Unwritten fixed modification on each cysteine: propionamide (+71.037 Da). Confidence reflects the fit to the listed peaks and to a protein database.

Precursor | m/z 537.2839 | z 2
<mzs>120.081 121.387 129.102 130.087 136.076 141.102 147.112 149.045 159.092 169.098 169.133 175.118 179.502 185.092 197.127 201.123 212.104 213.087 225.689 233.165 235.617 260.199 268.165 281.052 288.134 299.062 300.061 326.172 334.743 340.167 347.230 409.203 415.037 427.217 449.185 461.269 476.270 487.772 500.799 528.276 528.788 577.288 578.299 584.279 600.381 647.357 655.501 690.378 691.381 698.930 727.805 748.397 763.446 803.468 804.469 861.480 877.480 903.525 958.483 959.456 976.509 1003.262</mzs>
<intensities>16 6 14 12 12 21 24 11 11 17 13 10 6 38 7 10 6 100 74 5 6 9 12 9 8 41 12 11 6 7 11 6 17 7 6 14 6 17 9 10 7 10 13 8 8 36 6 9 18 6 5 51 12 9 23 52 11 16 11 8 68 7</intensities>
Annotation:
| m/z | ion |
|---|---|
| 147.112 | y1 +K |
| 260.199 | y2 +L |
| 347.230 | y3 +S |
| 461.269 | y4 +N |
| 647.357 | y5 +W |
| 748.397 | y6 +T |
| 861.480 | y7 +L |
| 976.509 | y8 +D |
| 213.087 | b2 +PD |
| 326.172 | b3 +L |
| 427.217 | b4 +T |
| 129.102 | y1-H2O |
| 130.087 | y1-NH3 |
| 409.203 | b4-H2O |
| 185.092 | a2 |
| 528.276 | precursor-H2O++ |
| 201.123 | int. SL |
| 288.134 | int. TW |
| 159.092 | Imm-W |
Likeliest peptide: PDLTWNSLK
Confidence: 99%
PTMs: none; Calculated monoisotopic mass: 1072.5553 Da; Mass error: -1.9 ppm; Backbone bonds with an ion: 8 of 8; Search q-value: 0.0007

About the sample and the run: The digestion used trypsin. These are HCD spectra acquired on Orbitrap Exploris 240.